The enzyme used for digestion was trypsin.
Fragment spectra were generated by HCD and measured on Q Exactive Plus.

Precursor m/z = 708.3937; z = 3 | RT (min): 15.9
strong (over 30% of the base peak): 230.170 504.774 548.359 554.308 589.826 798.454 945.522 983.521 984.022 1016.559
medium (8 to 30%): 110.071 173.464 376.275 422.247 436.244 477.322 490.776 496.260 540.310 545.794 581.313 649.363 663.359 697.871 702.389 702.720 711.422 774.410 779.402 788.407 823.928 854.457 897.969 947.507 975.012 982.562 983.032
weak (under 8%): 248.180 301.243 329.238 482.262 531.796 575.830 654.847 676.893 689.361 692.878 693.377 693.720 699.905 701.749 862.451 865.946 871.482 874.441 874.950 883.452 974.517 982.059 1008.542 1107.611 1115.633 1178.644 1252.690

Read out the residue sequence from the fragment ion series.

The precursor has m/z 708.3937 and charge 3+, which gives a neutral mass of 2122.159 Da.

The y ions, taken from the C-terminus, build up from water plus a proton (19.018):
y1 376.275: +357.257 = K(+229.16)
y2 477.322: +101.047 = T
y3 548.359: +71.037 = A
y4 711.422: +163.063 = Y
y5 798.454: +87.032 = S
y6 945.522: +147.068 = F
y7 1016.559: +71.037 = A
y8 1115.633: +99.074 = V
y9 1252.690: +137.057 = H
Last y ion to whole peptide (MH+): 870.48 = an unresolved gap

From a start of one proton (1.007), the b ions read from the N-terminal end:
b1 329.238: +328.231 = V with the terminal +229.16
b? 871.482: +542.244 = an unresolved gap
b? 1008.542: +137.060 = H
b? 1107.611: +99.069 = V
b? 1178.644: +71.033 = A

So far the sequence reads (+229.16)-V[542.244 Da]HVAFSYATK(+229.16), with masses in place of the unread parts.

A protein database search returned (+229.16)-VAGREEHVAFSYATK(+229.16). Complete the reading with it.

AGREE accounts for the 542.244 gap (calc. 542.245).
Its calculated mass is 2122.158 Da, and the precursor gives 2122.159.

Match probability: 99%
Peak identities:
ion	m/z
b9++	589.826
y5	798.454
b8++	554.308
y7	1016.559
b7++	504.774
cleaved tag	230.170
y6	945.522
y3	548.359
b10++	663.359
parent-NH3+++	702.720
y4	711.422
y2	477.322
b7-NH3++	496.260
b6++	436.244
y1	376.275
b11-H2O++	697.871
b13++	823.928
parent-H2O+++	702.389
y14++	897.969
b6-NH3	854.457
b12++	788.407
b9-NH3++	581.313
b8-NH3++	545.794
imm H	110.071
b12-H2O++	779.402
y9	1252.690
b7	1008.542
y8	1115.633
b1	329.238
a1	301.243
b9	1178.644
y13++	862.451
b6	871.482
b8	1107.611
b10-NH3++	654.847